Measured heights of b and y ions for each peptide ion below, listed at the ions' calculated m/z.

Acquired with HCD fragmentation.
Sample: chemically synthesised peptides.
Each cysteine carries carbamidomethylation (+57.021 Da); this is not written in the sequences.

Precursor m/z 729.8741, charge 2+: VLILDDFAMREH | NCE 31
Ion at 156.077, int. 349 <y1>; Ion at 213.160, int. 999 <b2>; Ion at 285.119, int. 23 <y2>; Ion at 326.244, int. 400 <b3>; Ion at 395.687, int. 14 <y6^2>;
Ion at 439.328, int. 32 <b4>; Ion at 441.220, int. 94 <y3>; Ion at 453.200, int. 36 <y7^2>; Ion at 510.714, int. 69 <y8^2>; Ion at 554.355, int. 27 <b5>;
Ion at 567.256, int. 227 <y9^2>; Ion at 572.261, int. 148 <y4>; Ion at 623.798, int. 309 <y10^2>; Ion at 643.298, int. 201 <y5>; Ion at 669.382, int. 16 <b6>;
Ion at 680.340, int. 110 <y11^2>; Ion at 790.366, int. 266 <y6>; Ion at 905.393, int. 276 <y7>; Ion at 1020.420, int. 599 <y8>; Ion at 1133.504, int. 599 <y9>;
Ion at 1174.629, int. 19 <b10>; Ion at 1246.589, int. 289 <y10>; Ion at 1303.672, int. 60 <b11>; Ion at 1359.673, int. 14 <y11>

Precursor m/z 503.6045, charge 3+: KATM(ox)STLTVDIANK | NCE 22
Ion at 147.113, int. 328 <y1>; Ion at 200.139, int. 45 <b2>; Ion at 261.156, int. 266 <y2>; Ion at 318.655, int. 112 <b6^2>; Ion at 330.190, int. 128 <y6^2>;
Ion at 332.193, int. 154 <y3>; Ion at 380.714, int. 180 <y7^2>; Ion at 425.721, int. 278 <b8^2>; Ion at 445.277, int. 149 <y4>; Ion at 448.222, int. 65 <b4>;
Ion at 475.255, int. 148 <b9^2>; Ion at 560.304, int. 999 <y5>; Ion at 589.310, int. 44 <b11^2>; Ion at 636.302, int. 306 <b6>; Ion at 659.372, int. 515 <y6>;
Ion at 681.850, int. 45 <b13^2>; Ion at 690.856, int. 125 <y13^2>; Ion at 749.386, int. 369 <b7>; Ion at 760.420, int. 622 <y7>; Ion at 850.434, int. 176 <b8>;
Ion at 873.504, int. 105 <y8>

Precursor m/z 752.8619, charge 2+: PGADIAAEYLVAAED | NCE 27
Ion at 134.045, int. 332 <y1>; Ion at 263.087, int. 471 <y2>; Ion at 334.124, int. 222 <y3>; Ion at 341.146, int. 197 <b4>; Ion at 405.162, int. 264 <y4>;
Ion at 454.230, int. 214 <b5>; Ion at 525.267, int. 260 <b6>; Ion at 617.314, int. 266 <y6>; Ion at 725.346, int. 699 <b8>; Ion at 888.410, int. 781 <b9>;
Ion at 1001.494, int. 999 <b10>; Ion at 1100.562, int. 459 <b11>; Ion at 1171.599, int. 478 <b12>

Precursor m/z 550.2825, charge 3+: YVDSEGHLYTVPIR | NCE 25
Ion at 175.119, int. 11 <y1>; Ion at 193.132, int. 5 <y3^2>; Ion at 242.666, int. 1 <y4^2>; Ion at 263.139, int. 158 <b2>; Ion at 288.203, int. 1 <y2>;
Ion at 293.190, int. 1 <y5^2>; Ion at 374.721, int. 1 <y6^2>; Ion at 378.166, int. 22 <b3>; Ion at 385.256, int. 65 <y3>; Ion at 394.664, int. 8 <b7^2>;
Ion at 431.263, int. 1 <y7^2>; Ion at 451.206, int. 6 <b8^2>; Ion at 465.198, int. 2 <b4>; Ion at 484.324, int. 15 <y4>; Ion at 499.793, int. 19 <y8^2>;
Ion at 528.303, int. 36 <y9^2>; Ion at 532.738, int. 3 <b9^2>; Ion at 583.262, int. 3 <b10^2>; Ion at 585.372, int. 39 <y5>; Ion at 592.825, int. 22 <y10^2>;
Ion at 594.241, int. 2 <b5>; Ion at 632.796, int. 1 <b11^2>; Ion at 636.341, int. 96 <y11^2>; Ion at 651.262, int. 1 <b6>; Ion at 681.322, int. 1 <b12^2>;
Ion at 693.854, int. 999 <y12^2>; Ion at 743.388, int. 158 <y13^2>; Ion at 748.435, int. 53 <y6>; Ion at 788.321, int. 5 <b7>; Ion at 861.519, int. 24 <y7>;
Ion at 901.405, int. 4 <b8>; Ion at 998.578, int. 3 <y8>; Ion at 1055.600, int. 3 <y9>; Ion at 1064.468, int. 1 <b9>; Ion at 1165.516, int. 2 <b10>;
Ion at 1184.642, int. 1 <y10>; Ion at 1264.584, int. 1 <b11>

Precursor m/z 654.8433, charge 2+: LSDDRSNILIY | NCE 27
Ion at 182.081, int. 196 <y1>; Ion at 201.123, int. 23 <b2>; Ion at 295.165, int. 395 <y2>; Ion at 316.150, int. 3 <b3>; Ion at 394.680, int. 71 <b7^2>;
Ion at 408.249, int. 22 <y3>; Ion at 431.177, int. 3 <b4>; Ion at 451.222, int. 457 <b8^2>; Ion at 507.764, int. 383 <b9^2>; Ion at 521.333, int. 1 <y4>;
Ion at 564.306, int. 61 <b10^2>; Ion at 587.278, int. 13 <b5>; Ion at 674.310, int. 6 <b6>; Ion at 788.353, int. 159 <b7>; Ion at 878.509, int. 3 <y7>;
Ion at 901.437, int. 609 <b8>; Ion at 993.536, int. 3 <y8>; Ion at 1014.521, int. 999 <b9>; Ion at 1108.563, int. 15 <y9>; Ion at 1127.605, int. 151 <b10>;
Ion at 1195.595, int. 11 <y10>

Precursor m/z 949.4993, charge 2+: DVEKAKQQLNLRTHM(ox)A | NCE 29
Ion at 215.103, int. 278 <b2>; Ion at 237.090, int. 85 <y2>; Ion at 344.145, int. 361 <b3>; Ion at 374.149, int. 248 <y3>; Ion at 472.240, int. 260 <b4>;
Ion at 475.197, int. 237 <y4>; Ion at 543.277, int. 999 <b5>; Ion at 631.298, int. 385 <y5>; Ion at 671.372, int. 435 <b6>; Ion at 678.364, int. 139 <y11^2>;
Ion at 712.404, int. 67 <b12^2>; Ion at 713.883, int. 275 <y12^2>; Ion at 744.382, int. 285 <y6>; Ion at 777.930, int. 927 <y13^2>; Ion at 799.431, int. 456 <b7>;
Ion at 831.458, int. 981 <b14^2>; Ion at 842.452, int. 478 <y14^2>; Ion at 858.425, int. 486 <y7>; Ion at 891.986, int. 714 <y15^2>; Ion at 904.975, int. 601 <b15^2>;
Ion at 927.489, int. 305 <b8>; Ion at 971.509, int. 384 <y8>; Ion at 1040.573, int. 208 <b9>; Ion at 1099.568, int. 501 <y9>; Ion at 1227.626, int. 739 <y10>;
Ion at 1267.700, int. 145 <b11>; Ion at 1355.721, int. 343 <y11>; Ion at 1423.802, int. 89 <b12>; Ion at 1426.758, int. 283 <y12>